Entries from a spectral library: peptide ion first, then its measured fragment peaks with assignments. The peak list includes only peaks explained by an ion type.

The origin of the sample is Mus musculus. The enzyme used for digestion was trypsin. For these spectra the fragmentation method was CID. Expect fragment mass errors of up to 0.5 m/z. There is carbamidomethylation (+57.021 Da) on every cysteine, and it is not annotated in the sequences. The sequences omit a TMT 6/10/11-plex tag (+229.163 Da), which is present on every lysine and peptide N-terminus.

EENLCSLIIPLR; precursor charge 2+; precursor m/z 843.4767
[331.3,0.068] a1
[359.3,0.091] b1
[368.2,0.096] y3-17
[385.2,0.217] y3
[460.3,0.078] a2
[488.1,0.157] b2
[498.2,0.107] y4
[602.3,0.173] b3
[611.4,0.073] y5
[715.5,0.328] b4
[811.3,0.073] y7
[834.6,1.000] prec-18^2
[875.2,0.072] b5
[971.4,0.208] y8
[1075.4,0.236] b7
[1084.5,0.105] y9
[1188.4,0.252] b8
[1189.2,0.116] b8 isotope
[1198.4,0.227] y10
[1301.7,0.704] b9
[1327.6,0.129] y11
[1511.7,0.109] b11
Conf.: 99%

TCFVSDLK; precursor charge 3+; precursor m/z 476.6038
[302.6,0.052] y3^2
[346.2,0.256] y4^2
[369.3,0.646] b4^2
[376.2,0.745] y1
[377.2,0.112] y1 isotope
[395.8,0.023] y5^2
[412.7,0.218] b5^2
[461.3,0.136] b6-18^2
[489.2,0.164] y2
[490.3,0.022] y2 isotope
[526.8,1.000] b7^2
[604.2,0.078] y3
[605.2,0.023] y3 isotope
[638.1,0.085] b3
[639.1,0.024] b3 isotope
[691.2,0.228] y4
[692.3,0.030] y4 isotope
[737.1,0.174] b4
[738.2,0.042] b4 isotope
[824.2,0.027] b5
[825.2,0.010] b5 isotope
[939.2,0.146] b6
[940.4,0.044] b6 isotope
Conf.: 99%